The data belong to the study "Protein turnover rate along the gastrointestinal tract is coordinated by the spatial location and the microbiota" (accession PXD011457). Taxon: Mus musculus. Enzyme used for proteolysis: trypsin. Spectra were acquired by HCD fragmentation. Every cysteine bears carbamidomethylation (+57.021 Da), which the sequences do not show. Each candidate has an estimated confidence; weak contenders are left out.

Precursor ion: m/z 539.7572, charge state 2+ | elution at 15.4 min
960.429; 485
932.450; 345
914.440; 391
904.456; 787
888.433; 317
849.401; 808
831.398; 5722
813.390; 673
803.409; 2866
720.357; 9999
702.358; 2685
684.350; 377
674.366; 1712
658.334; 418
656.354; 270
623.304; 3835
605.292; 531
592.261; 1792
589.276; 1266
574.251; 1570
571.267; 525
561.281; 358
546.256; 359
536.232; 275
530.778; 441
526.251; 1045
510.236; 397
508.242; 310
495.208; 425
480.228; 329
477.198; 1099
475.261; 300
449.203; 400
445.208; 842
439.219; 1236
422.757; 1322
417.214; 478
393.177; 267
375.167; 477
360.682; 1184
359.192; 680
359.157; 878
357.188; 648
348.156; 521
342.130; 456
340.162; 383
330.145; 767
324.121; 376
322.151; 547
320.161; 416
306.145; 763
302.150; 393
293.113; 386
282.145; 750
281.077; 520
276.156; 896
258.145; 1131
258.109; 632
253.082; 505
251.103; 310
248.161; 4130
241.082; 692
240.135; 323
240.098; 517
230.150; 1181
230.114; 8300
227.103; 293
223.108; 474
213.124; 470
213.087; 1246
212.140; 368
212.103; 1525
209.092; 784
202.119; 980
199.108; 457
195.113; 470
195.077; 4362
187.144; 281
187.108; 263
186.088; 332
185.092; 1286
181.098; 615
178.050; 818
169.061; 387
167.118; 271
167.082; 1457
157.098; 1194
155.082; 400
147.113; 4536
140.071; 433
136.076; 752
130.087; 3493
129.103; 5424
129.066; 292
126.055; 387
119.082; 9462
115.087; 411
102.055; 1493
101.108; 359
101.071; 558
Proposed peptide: TQEPPSYEK
Estimated confidence: 99%
Mods: none
Error: +1.8 ppm
Intensity explained: 54%
Backbone bonds with an ion: 7 of 8
Protein: Interferon alpha-inducible protein 27-like protein 2B (Ifi27l2b, Q8VC49)
Organism: Mus musculus
Order not shown by the fragments: T1-Q2
Labelled peaks:
- 101.071: imm Q
- 101.108: imm K
- 102.055: imm E
- 129.103: y_1-H2O
- 130.087: y_1-NH3
- 136.076: imm Y
- 147.113: y_1
- 157.098: internal PS-CO
- 167.082: internal PS-H2O
- 167.118: internal PP-CO
- 185.092: internal PS
- 195.113: internal PP
- 199.108: internal EP-CO
- 202.119: a_2
- 209.092: internal EP-H2O
- 212.103: b_2-H2O
- 213.087: b_2-NH3
- 223.108: internal SY-CO
- 227.103: internal EP
- 230.114: b_2
- 240.098: internal QE-H2O
- 251.103: internal SY
- 258.109: internal QE
- 258.145: y_2-H2O
- 276.156: y_2
- 282.145: internal PPS
- 293.113: internal YE
- 330.145: internal PSY-H2O
- 342.130: b_3-NH3
- 348.156: internal PSY
- 359.157: b_3
- 360.682: y_6^2
- 439.219: y_3
- 445.208: internal PPSY
- 477.198: internal PSYE
- 480.228: y_8-H2O^2
- 508.242: y_4-H2O
- 526.251: y_4
- 536.232: b_5-NH3
- 574.251: internal PPSYE
- 605.292: y_5-H2O
- 623.304: y_5
- 720.357: y_6
- 849.401: y_7
- 960.429: y_8-NH3
Probable co-eluting peptide: EARMTLETK (2+, m/z 539.78): y_2 248.161, b_3 357.188, b_5 589.276, b_6 702.358, b_7 831.398, b_8 932.450